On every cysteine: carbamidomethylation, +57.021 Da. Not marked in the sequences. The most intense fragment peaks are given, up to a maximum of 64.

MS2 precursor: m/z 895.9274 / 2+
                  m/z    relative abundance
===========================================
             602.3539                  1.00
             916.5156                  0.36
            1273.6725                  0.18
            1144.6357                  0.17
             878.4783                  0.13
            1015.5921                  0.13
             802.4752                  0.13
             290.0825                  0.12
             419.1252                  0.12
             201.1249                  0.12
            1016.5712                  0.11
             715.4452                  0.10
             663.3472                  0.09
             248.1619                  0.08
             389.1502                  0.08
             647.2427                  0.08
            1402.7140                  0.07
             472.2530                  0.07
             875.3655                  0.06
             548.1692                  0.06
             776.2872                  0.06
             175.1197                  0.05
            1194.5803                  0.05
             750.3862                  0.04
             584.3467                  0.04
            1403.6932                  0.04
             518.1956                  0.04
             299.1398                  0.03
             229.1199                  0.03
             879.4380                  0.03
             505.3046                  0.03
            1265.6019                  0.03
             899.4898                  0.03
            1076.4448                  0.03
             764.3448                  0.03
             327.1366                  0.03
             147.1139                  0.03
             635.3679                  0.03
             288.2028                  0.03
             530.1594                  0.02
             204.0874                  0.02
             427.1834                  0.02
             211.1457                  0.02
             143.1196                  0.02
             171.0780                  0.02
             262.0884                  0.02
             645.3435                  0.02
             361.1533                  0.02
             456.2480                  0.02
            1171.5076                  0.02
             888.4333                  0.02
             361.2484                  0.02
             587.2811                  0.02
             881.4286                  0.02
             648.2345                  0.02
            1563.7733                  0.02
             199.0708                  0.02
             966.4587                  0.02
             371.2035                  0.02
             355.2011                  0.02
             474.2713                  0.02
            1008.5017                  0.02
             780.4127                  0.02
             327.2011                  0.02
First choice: DICEEQ(+0.98)VNSLPGSITK, probability 0.99
Error: -0.1 ppm
Matched intensity: 74%
Bond coverage: 13 of 15
Organism: Homo sapiens
Order not fixed by the main ion series: D1-I2, G12-S13
Peak assignments: 602.3539 y6 | 916.5156 y9 | 1273.6725 y12 | 1144.6357 y11 | 1015.5921 y10 | 802.4752 y8 | 290.0825 internal-CE | 419.1252 internal-CEE | 201.1249 a2 | 715.4452 y7 | 248.1619 y2 | 389.1502 b3 | 647.2427 b5 | 1402.7140 y13 | 875.3655 b7 | 548.1692 internal-CEEQ(+0.98) | 776.2872 b6 | 584.3467 y6-H2O | 518.1956 b4 | 229.1199 b2 | 505.3046 y5 | 899.4898 y9-NH3 | 1076.4448 b9 | 147.1139 y1 | 211.1457 internal-LP | 262.0884 internal-CE-CO | 361.1533 a3 | 456.2480 internal-PGSIT | 1171.5076 b10-H2O | 361.2484 y3 | 355.2011 internal-SLPG

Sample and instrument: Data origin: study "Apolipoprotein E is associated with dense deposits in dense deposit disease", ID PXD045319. Organism of origin: Homo sapiens. Sample details: material: laser-microdissected glomeruli (FFPE kidney biopsy); clinical group: dense deposit disease. Digestion of the proteins employed trypsin.